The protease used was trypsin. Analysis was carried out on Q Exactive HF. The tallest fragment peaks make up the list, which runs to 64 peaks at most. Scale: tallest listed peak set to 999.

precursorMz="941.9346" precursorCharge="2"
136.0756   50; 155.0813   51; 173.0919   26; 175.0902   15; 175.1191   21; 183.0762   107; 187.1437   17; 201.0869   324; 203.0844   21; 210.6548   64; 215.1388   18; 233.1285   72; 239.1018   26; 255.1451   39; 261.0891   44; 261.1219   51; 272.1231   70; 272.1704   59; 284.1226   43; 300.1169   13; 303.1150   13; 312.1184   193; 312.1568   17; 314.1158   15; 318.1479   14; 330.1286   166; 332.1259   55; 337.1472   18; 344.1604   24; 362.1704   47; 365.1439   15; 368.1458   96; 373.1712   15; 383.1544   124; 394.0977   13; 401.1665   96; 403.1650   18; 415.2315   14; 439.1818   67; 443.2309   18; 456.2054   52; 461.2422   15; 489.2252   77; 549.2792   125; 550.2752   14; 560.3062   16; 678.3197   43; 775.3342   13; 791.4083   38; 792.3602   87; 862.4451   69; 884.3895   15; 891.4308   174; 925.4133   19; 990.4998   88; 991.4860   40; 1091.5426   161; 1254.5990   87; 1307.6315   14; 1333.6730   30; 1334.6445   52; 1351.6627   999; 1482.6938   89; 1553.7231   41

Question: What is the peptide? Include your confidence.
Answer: {"EAEAMPYTVVNEGGYPR": 0.99}

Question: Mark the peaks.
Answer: y_1 at 175.1191, y_2 at 272.1704, y_5 at 549.2792, y_6 at 678.3197, y_7 at 792.3602, y_8 at 891.4308, y_9 at 990.4998, y_11 at 1254.5990, y_12 at 1351.6627, y_13 at 1482.6938, y_14 at 1553.7231, b_2 at 201.0869, b_3 at 330.1286, b_4 at 401.1665, y_2-NH3 at 255.1451, y_7-NH3 at 775.3342, y_12-H2O at 1333.6730, b_2-H2O at 183.0762, b_3-H2O at 312.1184, b_4-H2O at 383.1544, a_2 at 173.0919, a_4 at 373.1712, internal AM-CO at 175.0902, internal AM at 203.0844, internal PY-CO at 233.1285, internal PY at 261.1219, internal AEA at 272.1231, internal EAM-H2O at 314.1158, internal GYP at 318.1479, internal EAM at 332.1259, internal PYT-H2O at 344.1604, internal PYT at 362.1704, internal AEAM at 403.1650, internal PYTV at 461.2422, internal PYTVV at 560.3062, Imm-Y at 136.0756, y_5 iso1 at 550.2752

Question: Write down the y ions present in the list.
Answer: y1, y2, y5, y6, y7, y8, y9, y11, y12, y13 and y14.